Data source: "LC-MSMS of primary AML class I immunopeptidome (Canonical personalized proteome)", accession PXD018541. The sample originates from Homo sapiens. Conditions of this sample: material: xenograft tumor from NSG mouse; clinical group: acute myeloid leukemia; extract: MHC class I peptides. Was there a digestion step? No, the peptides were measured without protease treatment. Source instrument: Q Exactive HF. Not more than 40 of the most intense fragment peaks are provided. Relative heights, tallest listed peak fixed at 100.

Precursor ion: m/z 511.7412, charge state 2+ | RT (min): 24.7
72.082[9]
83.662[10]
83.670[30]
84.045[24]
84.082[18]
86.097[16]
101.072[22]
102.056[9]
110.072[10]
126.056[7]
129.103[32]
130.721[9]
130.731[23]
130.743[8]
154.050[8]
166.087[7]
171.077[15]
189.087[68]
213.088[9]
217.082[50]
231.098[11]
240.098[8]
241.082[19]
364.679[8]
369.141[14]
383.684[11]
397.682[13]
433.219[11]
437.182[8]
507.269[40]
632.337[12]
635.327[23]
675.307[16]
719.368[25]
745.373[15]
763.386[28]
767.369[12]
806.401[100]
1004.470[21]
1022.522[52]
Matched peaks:
| m/z | ion |
|---|---|
| 84.045 | imm. E-H2O |
| 86.097 | imm. L/I |
| 101.072 | imm. Q |
| 102.056 | imm. E |
| 189.087 | a(2) |
| 217.082 | b(2) |
| 632.337 | y(5) |
| 675.307 | b(6) |
| 719.368 | y(6) |
| 806.401 | y(7) |
Peptide call: SESSQRTDL - 0.99
PTMs: none
Formula: C39H67N13O19
Calculated mass: 1021.4676 Da
Mass error: +0.2 ppm
Cleavages seen: 4 of 8
Protein's organism: Homo sapiens
Residues whose order the peaks leave open: S1-E2, Q5-R6, T7-L9